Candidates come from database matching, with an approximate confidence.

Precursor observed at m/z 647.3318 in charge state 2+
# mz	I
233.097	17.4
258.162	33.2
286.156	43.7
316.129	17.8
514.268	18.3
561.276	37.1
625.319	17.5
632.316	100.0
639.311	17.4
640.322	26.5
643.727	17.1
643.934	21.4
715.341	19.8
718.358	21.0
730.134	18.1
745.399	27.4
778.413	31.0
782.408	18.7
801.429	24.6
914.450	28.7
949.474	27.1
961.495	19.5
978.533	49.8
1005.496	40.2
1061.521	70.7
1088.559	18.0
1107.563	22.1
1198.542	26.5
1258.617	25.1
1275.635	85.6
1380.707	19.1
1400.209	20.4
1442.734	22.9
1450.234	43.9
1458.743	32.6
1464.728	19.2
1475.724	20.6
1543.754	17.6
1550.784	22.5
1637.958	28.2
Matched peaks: 978.533 -> y(9); 778.413 -> y(7); 1107.563 -> y(10); 961.495 -> y(9)-NH3; 316.129 -> b(2)
Plausible peptides:
1. WETVC[+57.0215]ALSISK (90%)
Modified residues: carbamidomethylation on C5 | Formula: C57H92N14O18S | Calculated mass: 1292.6435 Da | Error: +4.3 ppm | Intensity explained: 12% | Backbone bonds with an ion: 3 of 10 | Organism: Homo sapiens

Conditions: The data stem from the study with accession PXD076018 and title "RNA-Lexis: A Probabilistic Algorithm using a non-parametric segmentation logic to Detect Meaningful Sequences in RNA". Sampled organism(s): Homo sapiens. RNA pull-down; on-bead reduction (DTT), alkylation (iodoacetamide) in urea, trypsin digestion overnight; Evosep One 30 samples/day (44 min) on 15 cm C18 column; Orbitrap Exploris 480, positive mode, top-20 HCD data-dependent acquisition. The peptides result from digestion with trypsin. Spectra from Orbitrap Exploris 480. The software merged each recognised isotope cluster into one peak at charge 1.